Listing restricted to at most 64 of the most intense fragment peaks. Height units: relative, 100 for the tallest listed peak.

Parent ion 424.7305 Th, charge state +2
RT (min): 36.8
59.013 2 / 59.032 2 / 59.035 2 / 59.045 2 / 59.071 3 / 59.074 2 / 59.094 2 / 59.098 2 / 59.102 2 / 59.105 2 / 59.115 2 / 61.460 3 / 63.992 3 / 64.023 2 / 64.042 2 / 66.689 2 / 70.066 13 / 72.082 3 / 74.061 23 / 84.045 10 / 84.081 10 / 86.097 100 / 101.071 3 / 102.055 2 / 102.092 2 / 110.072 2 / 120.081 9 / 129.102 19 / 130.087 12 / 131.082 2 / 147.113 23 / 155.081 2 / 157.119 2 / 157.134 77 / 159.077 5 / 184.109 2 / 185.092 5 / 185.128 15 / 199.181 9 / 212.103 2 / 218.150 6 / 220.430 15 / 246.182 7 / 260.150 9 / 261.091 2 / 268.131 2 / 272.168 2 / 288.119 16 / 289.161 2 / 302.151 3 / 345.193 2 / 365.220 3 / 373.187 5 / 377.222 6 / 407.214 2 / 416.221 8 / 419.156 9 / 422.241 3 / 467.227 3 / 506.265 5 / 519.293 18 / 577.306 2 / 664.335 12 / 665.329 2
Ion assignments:
86.097: imm L/I
157.134: a2
147.113: y1
129.102: y1-H2O
288.119: SAE internal
185.128: b2
664.335: y6
130.087: y1-NH3
84.081: imm K-NH3
84.045: imm E-H2O
416.221: parent-NH3++
246.182: y2
377.222: y3
159.077: SA internal
506.265: y4
72.082: imm V
102.055: imm E
577.306: y5
131.082: SA-CO internal
261.091: EM internal
Peptide call: ALSAEMVK, probability 99%
Molecular formula: C36H65N9O12S
Calculated mass: 847.4473 Da
Error: -1.1 ppm
Backbone bonds with an ion: 6 of 7
Protein: Large ribosomal subunit protein mL39 (mRpL39, Q9VUJ0)
Species: Drosophila melanogaster
Order not fixed by the main ion series: A1-L2

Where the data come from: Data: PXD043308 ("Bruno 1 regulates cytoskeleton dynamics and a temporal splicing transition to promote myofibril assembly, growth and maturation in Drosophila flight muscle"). Taxon: Drosophila melanogaster. Recorded for this sample: material: flight muscle. Enzyme used for proteolysis: trypsin. MS/MS on Q Exactive HF, fragmentation by HCD.